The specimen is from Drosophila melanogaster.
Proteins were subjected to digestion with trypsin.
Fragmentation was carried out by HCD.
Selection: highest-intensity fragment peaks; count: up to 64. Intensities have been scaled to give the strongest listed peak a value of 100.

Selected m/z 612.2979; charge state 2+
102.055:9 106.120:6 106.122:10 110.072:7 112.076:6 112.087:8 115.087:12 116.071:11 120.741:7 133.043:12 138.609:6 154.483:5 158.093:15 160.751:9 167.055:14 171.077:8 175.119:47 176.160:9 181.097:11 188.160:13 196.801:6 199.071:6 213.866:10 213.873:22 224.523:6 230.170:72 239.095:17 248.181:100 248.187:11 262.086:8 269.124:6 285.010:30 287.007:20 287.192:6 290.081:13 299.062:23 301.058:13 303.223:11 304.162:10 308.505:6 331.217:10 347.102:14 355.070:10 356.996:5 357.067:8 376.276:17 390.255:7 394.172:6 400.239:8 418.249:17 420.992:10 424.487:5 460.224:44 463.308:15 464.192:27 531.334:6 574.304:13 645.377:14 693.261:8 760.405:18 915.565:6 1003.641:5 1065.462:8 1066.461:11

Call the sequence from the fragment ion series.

Taking the precursor at m/z 612.2979 with its charge of 2+, we get a neutral mass of 1222.581 Da.

y ladder, read from the C-terminal end, beginning with water plus a proton (19.018):
y1 175.119: +156.101 = R
y2 304.162: +129.043 = E
y3 464.192: +160.030 = C(+57.02)
y ion 693.261: +229.069 = a gap that could be D + N
The whole peptide (MH+) lies 530.33 above the last y ion, matching a stretch that the mass alone does not identify

b series, read from the N-terminus, starting from a proton (1.007):
b1 331.217: +330.210 = T with the terminal +229.16
b2 418.249: +87.032 = S
b3 531.334: +113.085 = L/I
b ion 645.377: +114.043 = a gap consistent with N, or G + G
b ion 760.405: +115.028 = D
(MH+ - H2O) less the final b ion: 445.17 = a stretch that the mass alone does not identify

Reading, N- to C-terminus: (+229.16)-TSL[114.043]DC(+57.02)ER (unresolved stretches are given as masses). L = Leu or Ile.

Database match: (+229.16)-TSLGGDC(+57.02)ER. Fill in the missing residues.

Gap 114.043 -> GG (114.043)
Calculated mass 1222.581 Da; observed 1222.581 Da.

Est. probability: 0.99
Identified fragments: 230.17 = intact tag, 175.12 = y1, 464.19 = y3, 760.41 = b6, 418.25 = b2, 158.09 = y1-NH3, 645.38 = b5, 133.04 = immonium C(cam), 303.22 = a1, 304.16 = y2, 331.22 = b1, 102.06 = immonium E, 400.24 = b2-H2O, 693.26 = y6, 112.09 = immonium R-NH3, 390.26 = a2, 531.33 = b3